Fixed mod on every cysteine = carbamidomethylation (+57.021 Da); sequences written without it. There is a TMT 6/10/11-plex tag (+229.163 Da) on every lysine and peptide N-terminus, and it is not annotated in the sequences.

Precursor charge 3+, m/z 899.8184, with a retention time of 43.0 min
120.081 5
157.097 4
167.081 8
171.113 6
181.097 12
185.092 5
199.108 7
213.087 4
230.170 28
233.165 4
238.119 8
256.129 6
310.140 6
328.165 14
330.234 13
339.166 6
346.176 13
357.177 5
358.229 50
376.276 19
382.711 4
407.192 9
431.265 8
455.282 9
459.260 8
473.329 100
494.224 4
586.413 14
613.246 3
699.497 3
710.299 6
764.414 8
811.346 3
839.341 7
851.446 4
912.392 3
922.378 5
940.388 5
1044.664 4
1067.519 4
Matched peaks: 376.276 y1 +K | 473.329 y2 +P | 586.413 y3 +I | 699.497 y4 +I | 1044.664 y7 +PTF | 358.229 b1 +Q | 455.282 b2 +P | 764.414 b5 +PPD | 851.446 b6 +S | 1067.519 b8 +SE | 330.234 a1 | 157.097 internal PS-CO | 167.081 internal PS-H2O | 171.113 internal TP-CO | 181.097 internal TP-H2O | 185.092 internal PS | 199.108 internal TP | 213.087 internal PD | 238.119 internal PSA-H2O | 256.129 internal PSA | 310.140 internal PPD | 328.165 internal PTF-H2O | 346.176 internal PTF | 357.177 internal TPSA | 407.192 internal PPPD | 459.260 internal PTFI | 494.224 internal PPPDS | 613.246 internal PPDSSE | 120.081 imm. F | 230.170 intact tag
Suggested sequence: QPPPDSSEETPSATPTFIIPK - very strong, 99%
Modifications: only the fixed ones
Molecular formula: C116[13C]8H195N25[15N]2O39
Calculated monoisotopic mass: 2696.4315 Da
From protein: Serine/threonine-protein phosphatase 2A activator (Ptpa, A0ABK0L0P6)
Location: 7-27
Taxon: Rattus norvegicus
Neutral mass: 2696.433 Da
Order not shown by the fragments: P3-D5, S7-E8, E9-T14, P15-F17

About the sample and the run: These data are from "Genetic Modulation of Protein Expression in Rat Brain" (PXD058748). Sampled organism(s): Rattus norvegicus. Conditions of this sample: material: whole brain. The proteins were cleaved with trypsin. Fragmentation: HCD; instrument: Orbitrap Fusion.